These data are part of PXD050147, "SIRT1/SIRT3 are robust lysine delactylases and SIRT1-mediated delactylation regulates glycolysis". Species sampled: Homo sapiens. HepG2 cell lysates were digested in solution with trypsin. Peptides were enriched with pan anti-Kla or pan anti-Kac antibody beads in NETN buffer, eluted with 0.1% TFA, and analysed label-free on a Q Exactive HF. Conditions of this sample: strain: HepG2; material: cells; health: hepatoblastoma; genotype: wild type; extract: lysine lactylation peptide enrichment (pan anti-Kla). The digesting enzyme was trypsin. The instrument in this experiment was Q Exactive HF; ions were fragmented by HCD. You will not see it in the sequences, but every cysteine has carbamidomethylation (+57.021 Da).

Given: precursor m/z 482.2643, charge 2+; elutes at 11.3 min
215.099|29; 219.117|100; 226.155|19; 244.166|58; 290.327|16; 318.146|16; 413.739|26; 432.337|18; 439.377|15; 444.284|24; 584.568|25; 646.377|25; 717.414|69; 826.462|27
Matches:
1. M[+15.9949]VATTK[+72.0211]PK [90%]
Mods: oxidation on M1 and lactylation on K6 | Error: +3.5 ppm | Matched intensity: 67% | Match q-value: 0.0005 | Source protein: Nucleolar and coiled-body phosphoprotein 1 (NOLC1, Q14978) | Residues: 441-448 | Species: Homo sapiens | Neutral mass: 962.514 Da
Marked peaks: 219.117 is a2; 226.155 is y2-H2O; 244.166 is y2; 318.146 is b3; 444.284 is y3; 646.377 is y5; 717.414 is y6